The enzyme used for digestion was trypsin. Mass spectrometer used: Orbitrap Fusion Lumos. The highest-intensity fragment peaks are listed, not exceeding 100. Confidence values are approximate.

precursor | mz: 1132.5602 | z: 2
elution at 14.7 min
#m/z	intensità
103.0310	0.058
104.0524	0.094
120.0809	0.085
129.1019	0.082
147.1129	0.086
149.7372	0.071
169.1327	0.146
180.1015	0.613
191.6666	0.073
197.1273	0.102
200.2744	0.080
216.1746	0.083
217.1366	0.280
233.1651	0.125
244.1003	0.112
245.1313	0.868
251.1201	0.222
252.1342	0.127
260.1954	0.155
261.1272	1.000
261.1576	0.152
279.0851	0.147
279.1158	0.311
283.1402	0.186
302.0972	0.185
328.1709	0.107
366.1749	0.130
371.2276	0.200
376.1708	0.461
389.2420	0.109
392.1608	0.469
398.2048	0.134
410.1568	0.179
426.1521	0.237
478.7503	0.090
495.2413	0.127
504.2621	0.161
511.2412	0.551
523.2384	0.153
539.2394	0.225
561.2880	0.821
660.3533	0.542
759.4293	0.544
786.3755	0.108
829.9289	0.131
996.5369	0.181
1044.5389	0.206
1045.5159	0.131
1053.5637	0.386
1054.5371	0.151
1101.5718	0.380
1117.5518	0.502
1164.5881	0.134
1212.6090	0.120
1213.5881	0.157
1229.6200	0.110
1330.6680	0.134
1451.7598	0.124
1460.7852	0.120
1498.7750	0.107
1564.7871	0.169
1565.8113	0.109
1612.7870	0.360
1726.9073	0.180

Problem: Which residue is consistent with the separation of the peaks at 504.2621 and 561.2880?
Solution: Difference 57.0259, in line with glycine (G) (residue mass 57.0215).

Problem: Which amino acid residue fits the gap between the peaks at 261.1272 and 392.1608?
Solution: The match is methionine (M): gap 131.0336, residue mass 131.0405.

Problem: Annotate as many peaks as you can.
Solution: 147.1129 (y(1)+ +K), 260.1954 (y(2)+ +L), 389.2420 (y(3)+ +E), 504.2621 (y(4)+ +D), 561.2880 (y(5)+ +G), 660.3533 (y(6)+ +V), 759.4293 (y(7)+ +V), 1044.5389 (y(10)+ +PGM), 1101.5718 (y(11)+ +G), 1229.6200 (y(12)+ +Q), 1330.6680 (y(13)+ +T), 1498.7750 (y(15)+ +PA), 1612.7870 (y(17)+ +GG), 261.1272 (b(2)+ +IM[Oxidation]), 392.1608 (b(3)+ +M), 539.2394 (b(4)+ +F), 129.1019 (y(1)-H2O+), 371.2276 (y(3)-H2O+), 1212.6090 (y(12)-NH3+), 197.1273 (b(2)-CH4SO+), 328.1709 (b(3)-CH4SO+), 511.2412 (a(4)+), 233.1651 (int FI-CO), 251.1201 (int MF-CO), 261.1576 (int FI), 279.0851 (int M[Oxidation]M), 279.1158 (int MF), 283.1402 (int QGP), 302.0972 (int GDE), 398.2048 (int PATQ), 426.1521 (int M[Oxidation]MF), 104.0524 (imm M), 120.0809 (imm F)

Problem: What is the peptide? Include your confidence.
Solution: IM[Oxidation]MFIGGPATQGPGMVVGDELK (strong) / IMM[Oxidation]FIGGPATQGPGMVVGDELK (very weak)
Positional isomers that this scan does not fully resolve.

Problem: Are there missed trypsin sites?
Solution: None were missed.

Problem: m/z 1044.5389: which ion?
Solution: At m/z 1044.5389 the ion is y(10)+, which denotes the last 10 residues (PGMVVGDELK), charge 1+.

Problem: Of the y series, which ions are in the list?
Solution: y1, y2, y3, y4, y5, y6, y7, y10, y11, y12, y13, y15 and y17.